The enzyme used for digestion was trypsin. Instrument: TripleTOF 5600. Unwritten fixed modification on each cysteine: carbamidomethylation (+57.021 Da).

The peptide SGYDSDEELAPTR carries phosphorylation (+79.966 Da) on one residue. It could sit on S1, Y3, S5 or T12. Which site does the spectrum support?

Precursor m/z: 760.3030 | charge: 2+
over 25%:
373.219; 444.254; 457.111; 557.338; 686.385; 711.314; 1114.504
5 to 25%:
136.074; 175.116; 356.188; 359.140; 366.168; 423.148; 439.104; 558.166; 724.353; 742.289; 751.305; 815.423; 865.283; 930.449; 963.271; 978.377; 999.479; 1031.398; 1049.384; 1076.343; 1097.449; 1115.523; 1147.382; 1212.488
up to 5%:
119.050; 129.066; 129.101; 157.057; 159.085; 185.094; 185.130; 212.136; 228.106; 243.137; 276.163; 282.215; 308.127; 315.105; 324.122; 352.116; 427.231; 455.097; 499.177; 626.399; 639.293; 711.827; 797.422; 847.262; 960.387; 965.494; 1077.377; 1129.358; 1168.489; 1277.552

The site of modification is S5; the peptide is SGYDS[Phospho]DEELAPTR. Take b4 at 423.148, y9 at 1097.449 and y10 at 1212.488: this evidence fits S5 and not Y3. The site that agrees with b4 at 423.148, y9 at 1097.449 and y10 at 1212.488 is S5 and not S1. Agreement with y3 at 373.219, y4 at 444.254 and y5 at 557.338 is found for S5 but not for T12.

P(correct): 0.99
Peak identities: immonium Y at 136.074 | y1 at 175.116 | y2 at 276.163 | b3 at 308.127 | y3-NH3 at 356.188 | y3 at 373.219 | b4 at 423.148 | y4-NH3 at 427.231 | y4 at 444.254 | y5 at 557.338 | y11-H3PO4^2 at 639.293 | y6 at 686.385 | prec-H3PO4^2 at 711.314 | prec-H2O^2 at 751.305 | y7-H2O at 797.422 | y7 at 815.423 | b8-H3PO4 at 865.283 | y8 at 930.449 | b8 at 963.271 | b9-H3PO4 at 978.377 | y9-H3PO4 at 999.479 | b9 at 1076.343 | y9 at 1097.449 | y10-H3PO4 at 1114.504 | b10-H2O at 1129.358 | b10 at 1147.382 | y10 at 1212.488 | y11-H3PO4 at 1277.552